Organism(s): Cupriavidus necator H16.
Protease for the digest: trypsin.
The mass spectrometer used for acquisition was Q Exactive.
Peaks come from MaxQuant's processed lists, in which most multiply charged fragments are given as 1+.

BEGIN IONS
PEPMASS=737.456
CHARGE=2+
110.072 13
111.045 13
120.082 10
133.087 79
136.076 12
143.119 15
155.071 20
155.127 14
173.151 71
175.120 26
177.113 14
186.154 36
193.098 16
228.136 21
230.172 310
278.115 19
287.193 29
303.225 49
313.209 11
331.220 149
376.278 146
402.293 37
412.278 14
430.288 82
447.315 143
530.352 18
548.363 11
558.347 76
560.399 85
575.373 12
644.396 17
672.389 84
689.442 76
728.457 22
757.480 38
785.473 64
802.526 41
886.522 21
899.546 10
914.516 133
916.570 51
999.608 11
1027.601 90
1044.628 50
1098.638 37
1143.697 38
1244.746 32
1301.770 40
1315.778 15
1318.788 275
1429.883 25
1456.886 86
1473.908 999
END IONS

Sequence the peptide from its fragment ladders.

The precursor at m/z 737.456 with charge 2+ has a neutral mass of 1472.897 Da.

y series from the C-terminal end, starting value H2O + H+ (19.018):
y1 376.278: +357.260 = K(+229.16)
y2 447.315: +71.037 = A
y3 560.399: +113.084 = L/I
y4 689.442: +129.043 = E
y5 802.526: +113.084 = L/I
y6 916.570: +114.044 = N
y7 1044.628: +128.058 = Q
y8 1143.697: +99.069 = V
Subtract the last y ion from the whole peptide (MH+): 330.21 = T with the terminal +229.16

Starting from a proton (1.007), the b series reads from the N-terminus:
b1 331.220: +330.213 = T with the terminal +229.16
b2 430.288: +99.068 = V
b3 558.347: +128.059 = Q
b4 672.389: +114.042 = N
b5 785.473: +113.084 = L/I
b6 914.516: +129.043 = E
b7 1027.601: +113.085 = L/I
b8 1098.638: +71.037 = A
Between the last b ion and the whole peptide (MH+ - H2O): 357.26 = K(+229.16)

The spectrum is assigned to [TMT6plex]-TVQNLEIAK[TMT6plex], calculated mass 1472.897 Da. The ladders do not distinguish L from I.

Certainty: 99%
Assignments:
m/z 376.278: y1
m/z 447.315: y2
m/z 560.399: y3
m/z 689.442: y4
m/z 802.526: y5
m/z 916.570: y6
m/z 1044.628: y7
m/z 1143.697: y8
m/z 331.220: b1
m/z 430.288: b2
m/z 558.347: b3
m/z 672.389: b4
m/z 785.473: b5
m/z 914.516: b6
m/z 1027.601: b7
m/z 1098.638: b8
m/z 899.546: y6-NH3
m/z 412.278: b2-H2O
m/z 303.225: a1
m/z 402.293: a2
m/z 530.352: a3
m/z 644.396: a4
m/z 757.480: a5
m/z 886.522: a6
m/z 999.608: a7
m/z 728.457: parent-H2O^2
m/z 1473.908: parent
m/z 230.172: tag ion